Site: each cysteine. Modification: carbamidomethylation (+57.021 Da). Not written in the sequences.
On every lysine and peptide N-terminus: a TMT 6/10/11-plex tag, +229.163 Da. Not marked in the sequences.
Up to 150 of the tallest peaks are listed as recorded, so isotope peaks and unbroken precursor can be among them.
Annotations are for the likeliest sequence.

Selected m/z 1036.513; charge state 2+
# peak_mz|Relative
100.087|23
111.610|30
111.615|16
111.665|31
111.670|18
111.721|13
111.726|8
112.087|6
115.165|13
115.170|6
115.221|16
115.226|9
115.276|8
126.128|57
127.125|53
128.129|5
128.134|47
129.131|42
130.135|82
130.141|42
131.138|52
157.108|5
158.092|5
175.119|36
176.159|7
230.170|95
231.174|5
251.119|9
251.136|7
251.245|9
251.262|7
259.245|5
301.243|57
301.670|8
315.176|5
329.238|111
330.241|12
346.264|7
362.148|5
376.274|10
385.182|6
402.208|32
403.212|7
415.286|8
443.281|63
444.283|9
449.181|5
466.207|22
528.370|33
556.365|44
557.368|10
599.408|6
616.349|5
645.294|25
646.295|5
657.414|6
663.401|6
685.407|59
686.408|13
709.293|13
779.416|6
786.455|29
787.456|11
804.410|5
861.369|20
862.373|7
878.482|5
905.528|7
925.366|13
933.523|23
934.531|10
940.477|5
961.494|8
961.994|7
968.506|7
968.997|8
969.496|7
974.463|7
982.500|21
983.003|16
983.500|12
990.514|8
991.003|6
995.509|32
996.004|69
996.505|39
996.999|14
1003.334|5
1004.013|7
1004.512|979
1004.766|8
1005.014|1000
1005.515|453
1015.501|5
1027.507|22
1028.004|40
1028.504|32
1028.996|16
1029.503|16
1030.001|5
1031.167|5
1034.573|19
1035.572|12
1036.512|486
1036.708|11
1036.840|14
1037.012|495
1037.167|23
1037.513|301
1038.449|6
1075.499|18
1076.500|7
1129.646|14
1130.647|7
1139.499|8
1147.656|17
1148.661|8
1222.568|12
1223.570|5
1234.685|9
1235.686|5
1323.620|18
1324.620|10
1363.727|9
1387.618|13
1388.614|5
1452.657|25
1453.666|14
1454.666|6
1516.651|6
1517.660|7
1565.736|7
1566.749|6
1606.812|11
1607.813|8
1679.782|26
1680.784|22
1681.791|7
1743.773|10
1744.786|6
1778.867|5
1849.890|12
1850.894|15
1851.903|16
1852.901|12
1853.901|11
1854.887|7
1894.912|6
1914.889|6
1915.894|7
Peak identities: 175.119 [y1 +R]; 466.207 [y4 +SGM[+15.9949]]; 709.293 [y6 +NE]; 925.366 [y8 +SE]; 1038.449 [y9 +I]; 1139.499 [y10 +T]; 1387.618 [y12 +TF]; 1516.651 [y13 +E]; 1743.773 [y15 +NI]; 329.238 [b1 +V]; 443.281 [b2 +N]; 556.365 [b3 +I]; 685.407 [b4 +E]; 786.455 [b5 +T]; 933.523 [b6 +F]; 1034.573 [b7 +T]; 1147.656 [b8 +I]; 1234.685 [b9 +S]; 1363.727 [b10 +E]; 1606.812 [b12 +NE]; 157.108 [y1-H2O]; 158.092 [y1-NH3]; 315.176 [y3-CH4SO]; 362.148 [y3-NH3]; 402.208 [y4-CH4SO]; 449.181 [y4-NH3]; 645.294 [y6-CH4SO]; 861.369 [y8-CH4SO]; 1075.499 [y10-CH4SO]; 1222.568 [y11-CH4SO]; 1323.620 [y12-CH4SO]; 1452.657 [y13-CH4SO]; 1565.736 [y14-CH4SO]; 1679.782 [y15-CH4SO]; 1129.646 [b8-H2O]; 301.243 [a1]; 415.286 [a2]; 528.370 [a3]; 657.414 [a4]; 905.528 [a6]; 1004.512 [parent-CH4SO^2]; 1027.507 [parent-H2O^2]; 1028.004 [parent-NH3^2]; 1036.512 [parent^2]; 112.087 [immonium R-NH3]; 230.170 [whole tag]; 126.128 [reporter ion]; 127.125 [reporter ion]; 128.129 [reporter ion]; 128.134 [reporter ion]; 129.131 [reporter ion]; 130.135 [reporter ion]; 130.141 [reporter ion]; 131.138 [reporter ion]; 231.174 [whole tag iso1]; 330.241 [b1 iso1]; 403.212 [y4-CH4SO iso1]; 444.283 [b2 iso1]; 557.368 [b3 iso1]; 646.295 [y6-CH4SO iso1]; 686.408 [b4 iso1]; 787.456 [b5 iso1]; 862.373 [y8-CH4SO iso1]; 934.531 [b6 iso1]; 1005.014 [parent-CH4SO^2 iso1]; 1005.515 [parent-CH4SO^2 iso2]; 1028.504 [parent-NH3^2 iso1]; 1035.572 [b7 iso1]; 1037.012 [parent^2 iso1]; 1037.513 [parent^2 iso2]; 1076.500 [y10-CH4SO iso1]; 1130.647 [b8-H2O iso1]; 1148.661 [b8 iso1]; 1223.570 [y11-CH4SO iso1]; 1235.686 [b9 iso1]; 1324.620 [y12-CH4SO iso1]; 1388.614 [y12 iso1]; 1453.666 [y13-CH4SO iso1]; 1454.666 [y13-CH4SO iso2]; 1517.660 [y13 iso1]; 1566.749 [y14-CH4SO iso1]; 1607.813 [b12 iso1]; 1680.784 [y15-CH4SO iso1]; 1681.791 [y15-CH4SO iso2]; 1744.786 [y15 iso1]
Peptide: VNIETFTISENESGM[+15.9949]R
Conf.: 99%
Mods: oxidation on M15
Explained intensity: 87%
Bond coverage: 12 of 15
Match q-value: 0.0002
Residues whose order the peaks leave open: N11-E12, S13-M15

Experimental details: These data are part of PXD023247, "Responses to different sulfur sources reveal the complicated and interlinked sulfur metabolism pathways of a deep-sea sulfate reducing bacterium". Sample species: Oceanidesulfovibrio marinus. Conditions of this sample: run type: fraction series; strain: CS1; material: cells. Proteins were cut into peptides with trypsin. Which instrument and fragmentation? Q Exactive Plus and HCD.